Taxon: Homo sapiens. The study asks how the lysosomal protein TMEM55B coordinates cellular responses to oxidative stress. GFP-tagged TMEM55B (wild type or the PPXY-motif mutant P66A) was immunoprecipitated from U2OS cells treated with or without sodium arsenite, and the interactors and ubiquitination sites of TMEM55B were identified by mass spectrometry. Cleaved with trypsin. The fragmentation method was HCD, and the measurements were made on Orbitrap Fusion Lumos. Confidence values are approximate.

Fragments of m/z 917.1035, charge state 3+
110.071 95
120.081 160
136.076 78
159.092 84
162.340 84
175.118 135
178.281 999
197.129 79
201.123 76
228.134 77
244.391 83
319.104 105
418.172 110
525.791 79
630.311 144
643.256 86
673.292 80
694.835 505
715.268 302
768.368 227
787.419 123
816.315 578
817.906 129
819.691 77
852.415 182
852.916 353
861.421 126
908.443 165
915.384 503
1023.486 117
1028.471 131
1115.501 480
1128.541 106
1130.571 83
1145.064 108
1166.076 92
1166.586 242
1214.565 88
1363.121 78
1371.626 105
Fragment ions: {"110.071": "immonium H", "120.081": "immonium F", "136.076": "immonium Y", "159.092": "immonium W", "175.118": "y1", "201.123": "SI internal", "630.311": "b10 2+", "694.835": "b11 2+", "715.268": "y5", "768.368": "b12 2+", "816.315": "y6", "817.906": "b13 2+", "852.415": "b14-H2O 2+", "852.916": "b14-NH3 2+", "861.421": "b14 2+", "915.384": "y7", "1028.471": "y8", "1115.501": "y9", "1130.571": "b9", "1214.565": "y10", "1371.626": "b11-NH3"}
Possible identities:
* HLWNHSIIEEEFVSLVTGC[+57.0215]C[+57.0215]YR, high, 90%
Modifications: carbamidomethylation on C19 and carbamidomethylation on C20
Calculated monoisotopic mass: 2748.2788 Da
Share of listed intensity explained: 61%
Protein's organism: Homo sapiens
Observed mass: 2748.289 Da
Stretches of unproven order: H1-E9, G18-Y21